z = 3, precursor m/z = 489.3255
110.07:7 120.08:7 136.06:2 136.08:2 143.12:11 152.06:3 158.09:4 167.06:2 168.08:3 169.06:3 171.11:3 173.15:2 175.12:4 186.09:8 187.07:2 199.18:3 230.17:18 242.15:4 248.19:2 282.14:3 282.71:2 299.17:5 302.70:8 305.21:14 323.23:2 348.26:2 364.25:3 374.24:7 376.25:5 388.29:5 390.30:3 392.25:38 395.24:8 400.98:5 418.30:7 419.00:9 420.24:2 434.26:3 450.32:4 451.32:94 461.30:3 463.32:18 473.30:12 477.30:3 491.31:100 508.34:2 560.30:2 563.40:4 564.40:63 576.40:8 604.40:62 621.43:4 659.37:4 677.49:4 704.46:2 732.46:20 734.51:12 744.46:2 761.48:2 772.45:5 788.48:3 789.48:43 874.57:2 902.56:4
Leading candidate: [TMTpro]-SVLQGLLK[TMTpro]
ID confidence: almost certain
Other contenders: none found
Mods: a TMTpro tag on the N-terminus and a TMTpro tag on K8; Bonds covered: 7 of 7; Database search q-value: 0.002; Observed mass: 1464.955 Da
Annotation: 143.12: int(GL-CO), 158.09: int(QG-CO), 171.11: int(GL), 186.09: int(QG), 242.15: int(LQ), 282.71: y2++, 299.17: int(LQG), 305.21: tag ion, 364.25: a1, 392.25: b1, 451.32: y1, 463.32: a2, 473.30: b2-H2O, 491.31: b2, 564.40: y2, 576.40: a3, 604.40: b3, 677.49: y3, 704.46: a4, 732.46: b4, 734.51: y4, 761.48: a5, 772.45: b5-NH3, 789.48: b5, 874.57: a6, 902.56: b6

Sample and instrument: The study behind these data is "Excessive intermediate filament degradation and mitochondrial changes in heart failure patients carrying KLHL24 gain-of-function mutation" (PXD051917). This sample is of Homo sapiens origin. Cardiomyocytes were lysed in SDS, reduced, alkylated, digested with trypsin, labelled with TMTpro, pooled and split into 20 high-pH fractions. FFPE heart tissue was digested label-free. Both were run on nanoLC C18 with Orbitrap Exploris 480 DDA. The sample was digested using trypsin. Which instrument and fragmentation? Orbitrap Exploris 480 and HCD.